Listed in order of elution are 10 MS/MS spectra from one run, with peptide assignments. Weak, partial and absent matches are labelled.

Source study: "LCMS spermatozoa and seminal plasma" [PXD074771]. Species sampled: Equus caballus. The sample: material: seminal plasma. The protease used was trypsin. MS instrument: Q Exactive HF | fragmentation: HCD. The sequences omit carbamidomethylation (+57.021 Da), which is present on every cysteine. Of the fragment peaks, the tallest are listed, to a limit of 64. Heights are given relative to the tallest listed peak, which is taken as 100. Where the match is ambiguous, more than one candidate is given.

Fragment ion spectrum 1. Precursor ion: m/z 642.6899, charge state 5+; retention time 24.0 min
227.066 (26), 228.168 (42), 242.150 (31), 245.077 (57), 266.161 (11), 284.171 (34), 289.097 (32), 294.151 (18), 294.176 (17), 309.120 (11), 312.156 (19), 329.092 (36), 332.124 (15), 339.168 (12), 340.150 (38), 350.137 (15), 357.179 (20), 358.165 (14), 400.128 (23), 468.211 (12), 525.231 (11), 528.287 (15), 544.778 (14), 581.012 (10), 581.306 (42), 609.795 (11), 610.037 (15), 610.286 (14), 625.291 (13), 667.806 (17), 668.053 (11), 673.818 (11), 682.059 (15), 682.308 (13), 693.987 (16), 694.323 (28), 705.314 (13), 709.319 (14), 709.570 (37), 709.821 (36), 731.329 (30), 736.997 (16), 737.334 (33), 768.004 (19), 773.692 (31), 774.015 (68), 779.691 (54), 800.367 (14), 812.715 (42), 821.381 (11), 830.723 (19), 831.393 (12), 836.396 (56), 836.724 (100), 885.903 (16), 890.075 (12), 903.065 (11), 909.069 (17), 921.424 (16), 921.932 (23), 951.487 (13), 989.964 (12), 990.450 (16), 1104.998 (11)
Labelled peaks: nothing assigned
Likeliest peptide: unidentified

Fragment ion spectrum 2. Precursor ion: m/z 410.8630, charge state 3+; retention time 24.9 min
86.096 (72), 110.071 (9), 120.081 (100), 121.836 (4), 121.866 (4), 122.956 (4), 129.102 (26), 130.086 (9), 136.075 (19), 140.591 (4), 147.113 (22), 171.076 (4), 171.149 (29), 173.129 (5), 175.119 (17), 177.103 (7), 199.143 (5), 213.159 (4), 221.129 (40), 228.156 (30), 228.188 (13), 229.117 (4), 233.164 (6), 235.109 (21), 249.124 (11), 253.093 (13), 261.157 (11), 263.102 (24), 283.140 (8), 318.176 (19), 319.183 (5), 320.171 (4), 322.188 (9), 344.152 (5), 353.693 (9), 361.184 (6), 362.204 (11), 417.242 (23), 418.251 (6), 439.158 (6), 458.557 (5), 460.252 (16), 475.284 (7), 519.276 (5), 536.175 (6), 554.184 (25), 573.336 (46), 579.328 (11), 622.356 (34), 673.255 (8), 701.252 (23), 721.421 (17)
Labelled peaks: imm L/I at 86.096 | imm H at 110.071 | imm F at 120.081 | y1-H2O at 129.102 | y1-NH3 at 130.086 | y1 at 147.113 | LV internal at 213.159 | DF-CO internal at 235.109 | b2 at 253.093 | y2 at 261.157 | DF internal at 263.102 | y3 at 318.176 | y4 at 417.242 | b4 at 439.158 | b5-H2O at 536.175 | b5 at 554.184 | a6 at 673.255 | b6 at 701.252
Likeliest peptide: DHGEDFLVGNK (high)

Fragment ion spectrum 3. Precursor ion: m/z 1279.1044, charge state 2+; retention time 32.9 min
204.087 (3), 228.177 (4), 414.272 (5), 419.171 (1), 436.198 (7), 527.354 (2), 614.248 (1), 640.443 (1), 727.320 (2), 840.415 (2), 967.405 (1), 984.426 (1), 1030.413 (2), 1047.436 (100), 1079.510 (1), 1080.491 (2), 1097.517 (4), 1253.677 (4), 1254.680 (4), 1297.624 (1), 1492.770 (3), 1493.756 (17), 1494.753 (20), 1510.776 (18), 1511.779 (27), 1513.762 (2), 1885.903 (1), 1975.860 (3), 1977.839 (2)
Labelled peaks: nothing assigned
Likeliest peptide: unidentified

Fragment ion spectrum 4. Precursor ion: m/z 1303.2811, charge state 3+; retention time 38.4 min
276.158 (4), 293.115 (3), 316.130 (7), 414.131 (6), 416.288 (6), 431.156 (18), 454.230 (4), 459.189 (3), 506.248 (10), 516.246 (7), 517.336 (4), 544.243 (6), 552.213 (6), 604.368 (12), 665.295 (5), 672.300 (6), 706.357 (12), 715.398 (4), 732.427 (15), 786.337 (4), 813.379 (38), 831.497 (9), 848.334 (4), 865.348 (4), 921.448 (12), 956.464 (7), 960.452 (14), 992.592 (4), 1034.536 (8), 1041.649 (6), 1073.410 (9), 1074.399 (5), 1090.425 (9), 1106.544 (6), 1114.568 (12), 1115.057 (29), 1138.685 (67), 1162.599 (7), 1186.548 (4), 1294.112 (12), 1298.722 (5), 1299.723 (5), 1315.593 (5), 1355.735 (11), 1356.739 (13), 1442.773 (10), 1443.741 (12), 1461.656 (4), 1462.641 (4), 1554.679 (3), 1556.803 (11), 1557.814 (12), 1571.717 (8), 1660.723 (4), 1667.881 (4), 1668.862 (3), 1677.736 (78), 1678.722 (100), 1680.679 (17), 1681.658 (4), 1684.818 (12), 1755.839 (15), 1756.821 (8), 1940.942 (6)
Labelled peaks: nothing assigned
Likeliest peptide: no peptide assigned

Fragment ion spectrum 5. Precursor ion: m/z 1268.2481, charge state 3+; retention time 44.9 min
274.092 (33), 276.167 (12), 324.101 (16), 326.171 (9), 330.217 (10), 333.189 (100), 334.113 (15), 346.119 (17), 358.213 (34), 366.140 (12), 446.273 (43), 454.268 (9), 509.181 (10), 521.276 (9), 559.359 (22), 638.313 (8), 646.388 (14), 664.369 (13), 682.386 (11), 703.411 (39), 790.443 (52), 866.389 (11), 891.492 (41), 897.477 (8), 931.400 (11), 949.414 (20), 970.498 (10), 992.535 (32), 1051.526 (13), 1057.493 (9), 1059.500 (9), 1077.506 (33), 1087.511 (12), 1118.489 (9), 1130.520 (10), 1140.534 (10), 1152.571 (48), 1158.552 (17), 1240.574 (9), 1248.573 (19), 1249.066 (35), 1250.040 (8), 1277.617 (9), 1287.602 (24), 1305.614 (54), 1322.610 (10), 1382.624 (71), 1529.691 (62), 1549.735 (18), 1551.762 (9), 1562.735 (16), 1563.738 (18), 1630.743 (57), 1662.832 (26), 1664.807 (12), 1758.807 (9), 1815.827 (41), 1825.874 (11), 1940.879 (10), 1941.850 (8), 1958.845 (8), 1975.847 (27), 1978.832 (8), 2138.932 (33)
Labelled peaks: nothing assigned
Likeliest peptide: unknown

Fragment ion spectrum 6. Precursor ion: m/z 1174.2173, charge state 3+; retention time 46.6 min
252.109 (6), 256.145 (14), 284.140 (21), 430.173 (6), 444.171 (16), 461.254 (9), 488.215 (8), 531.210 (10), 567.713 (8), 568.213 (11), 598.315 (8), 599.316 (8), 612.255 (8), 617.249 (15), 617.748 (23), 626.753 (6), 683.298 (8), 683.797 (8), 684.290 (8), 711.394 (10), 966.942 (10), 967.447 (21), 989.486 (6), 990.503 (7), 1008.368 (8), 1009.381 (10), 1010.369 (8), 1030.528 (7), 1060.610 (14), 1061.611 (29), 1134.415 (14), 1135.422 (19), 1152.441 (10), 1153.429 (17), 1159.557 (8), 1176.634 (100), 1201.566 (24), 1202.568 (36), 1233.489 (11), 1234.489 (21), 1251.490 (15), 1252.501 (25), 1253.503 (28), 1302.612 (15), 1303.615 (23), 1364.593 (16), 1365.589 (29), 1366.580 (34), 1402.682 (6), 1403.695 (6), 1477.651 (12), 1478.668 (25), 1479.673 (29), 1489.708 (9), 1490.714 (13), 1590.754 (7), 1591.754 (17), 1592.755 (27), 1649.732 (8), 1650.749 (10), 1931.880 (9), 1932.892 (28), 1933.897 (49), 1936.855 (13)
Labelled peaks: nothing assigned
Likeliest peptide: unknown

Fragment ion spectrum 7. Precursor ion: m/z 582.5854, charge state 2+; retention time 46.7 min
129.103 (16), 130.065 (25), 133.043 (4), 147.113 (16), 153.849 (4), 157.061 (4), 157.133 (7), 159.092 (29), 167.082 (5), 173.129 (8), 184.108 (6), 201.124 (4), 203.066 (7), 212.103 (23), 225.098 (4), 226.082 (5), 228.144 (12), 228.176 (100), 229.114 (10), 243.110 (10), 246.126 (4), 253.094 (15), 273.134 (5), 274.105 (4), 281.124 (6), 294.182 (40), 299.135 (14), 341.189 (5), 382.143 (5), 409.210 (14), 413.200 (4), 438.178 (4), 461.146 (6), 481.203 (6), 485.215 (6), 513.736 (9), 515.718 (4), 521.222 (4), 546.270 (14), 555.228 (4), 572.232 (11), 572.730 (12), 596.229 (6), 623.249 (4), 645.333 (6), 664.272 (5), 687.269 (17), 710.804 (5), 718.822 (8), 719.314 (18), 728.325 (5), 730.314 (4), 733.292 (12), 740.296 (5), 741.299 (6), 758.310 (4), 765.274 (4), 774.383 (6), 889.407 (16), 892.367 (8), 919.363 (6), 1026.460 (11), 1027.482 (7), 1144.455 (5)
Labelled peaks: nothing assigned
Likeliest peptide: not identified

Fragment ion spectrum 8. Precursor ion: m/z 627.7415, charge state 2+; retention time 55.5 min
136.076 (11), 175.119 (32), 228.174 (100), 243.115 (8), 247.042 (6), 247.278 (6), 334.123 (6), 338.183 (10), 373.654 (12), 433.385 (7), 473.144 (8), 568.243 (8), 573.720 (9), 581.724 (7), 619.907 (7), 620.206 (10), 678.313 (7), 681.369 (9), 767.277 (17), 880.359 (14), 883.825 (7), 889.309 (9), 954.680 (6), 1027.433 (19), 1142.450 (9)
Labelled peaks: nothing assigned
Likeliest peptide: no peptide assigned

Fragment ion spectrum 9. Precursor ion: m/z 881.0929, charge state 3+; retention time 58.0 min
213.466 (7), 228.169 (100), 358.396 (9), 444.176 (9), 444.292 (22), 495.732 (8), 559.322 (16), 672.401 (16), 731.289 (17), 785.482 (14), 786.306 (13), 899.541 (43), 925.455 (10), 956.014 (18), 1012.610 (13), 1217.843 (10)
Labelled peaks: y4 at 444.292 | y5 at 559.322 | y6 at 672.401 | b7 at 731.289 | y7 at 785.482 | y8 at 899.541 | y17++ at 956.014 | y9 at 1012.610
Likeliest peptide: EEGSEQAPPMSEDELINLIDGVLR (fairly high)

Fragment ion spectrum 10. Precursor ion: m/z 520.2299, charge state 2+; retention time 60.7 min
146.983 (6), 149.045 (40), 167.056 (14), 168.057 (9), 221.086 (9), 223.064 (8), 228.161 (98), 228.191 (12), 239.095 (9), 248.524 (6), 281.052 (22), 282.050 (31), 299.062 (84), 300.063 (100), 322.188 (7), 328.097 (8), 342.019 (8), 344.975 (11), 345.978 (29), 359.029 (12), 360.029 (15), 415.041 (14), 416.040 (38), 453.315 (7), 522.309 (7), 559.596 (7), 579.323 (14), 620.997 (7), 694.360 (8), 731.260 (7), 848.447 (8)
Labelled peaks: nothing assigned
Likeliest peptide: not identified